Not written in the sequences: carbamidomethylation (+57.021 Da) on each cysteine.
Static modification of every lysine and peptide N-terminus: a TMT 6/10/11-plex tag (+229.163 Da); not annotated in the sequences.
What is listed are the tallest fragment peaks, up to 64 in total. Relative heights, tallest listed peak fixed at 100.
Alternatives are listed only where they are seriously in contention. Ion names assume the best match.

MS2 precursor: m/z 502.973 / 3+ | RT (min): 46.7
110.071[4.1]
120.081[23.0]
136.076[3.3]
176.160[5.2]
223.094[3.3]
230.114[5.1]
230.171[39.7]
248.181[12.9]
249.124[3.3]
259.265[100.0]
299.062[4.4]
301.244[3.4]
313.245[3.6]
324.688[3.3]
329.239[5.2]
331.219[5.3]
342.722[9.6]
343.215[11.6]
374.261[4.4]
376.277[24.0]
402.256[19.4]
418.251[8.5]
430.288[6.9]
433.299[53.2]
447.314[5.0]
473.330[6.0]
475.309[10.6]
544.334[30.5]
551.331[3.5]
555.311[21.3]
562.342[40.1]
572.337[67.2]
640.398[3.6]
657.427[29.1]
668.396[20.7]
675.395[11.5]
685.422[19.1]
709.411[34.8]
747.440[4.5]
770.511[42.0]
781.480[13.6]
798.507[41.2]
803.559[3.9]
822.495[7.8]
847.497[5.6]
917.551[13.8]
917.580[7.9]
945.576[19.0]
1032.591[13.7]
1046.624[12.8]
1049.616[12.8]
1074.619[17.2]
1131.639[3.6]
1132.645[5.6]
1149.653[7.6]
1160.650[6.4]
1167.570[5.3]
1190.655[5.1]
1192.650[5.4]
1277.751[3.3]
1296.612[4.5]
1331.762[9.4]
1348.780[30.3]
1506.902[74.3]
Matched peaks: 376.277 -> y1 +K, 433.299 -> y2 +G, 562.342 -> y3 +E, 709.411 -> y4 +F, 822.495 -> y5 +L, 572.337 -> b3 +RGE, 685.422 -> b4 +I, 343.215 -> b4²⁺, 798.507 -> b5 +L, 945.576 -> b6 +F, 1074.619 -> b7 +E, 1131.639 -> b8 +G, 544.334 -> y3-H2O, 555.311 -> b3-NH3, 668.396 -> b4-NH3, 781.480 -> b5-NH3, 657.427 -> a4, 770.511 -> a5, 917.580 -> a6, 1046.624 -> a7, 1506.902 -> precursor, 120.081 -> immonium F, 230.171 -> cleaved tag
Top candidate: RGEILFEGK (99%)
Modifications: only the fixed ones
Molecular formula: C63[13C]8H117N15[15N]2O18
Monoisotopic mass: 1505.8972 Da
Bond coverage: 6 of 8
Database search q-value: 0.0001
Protein match: Oligopeptide transport ATP-binding protein OppD (oppD, P24136)
Species: Bacillus subtilis
Neutral mass: 1505.897 Da

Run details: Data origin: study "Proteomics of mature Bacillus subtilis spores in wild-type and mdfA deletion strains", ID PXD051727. Species: Bacillus subtilis PY79. Sample details: strain: PY79; material: mature spores; extract: high pH reversed-phase peptide fraction; fraction: 4. The protein sample was treated with trypsin for digestion. Note that the instrument was Orbitrap Fusion.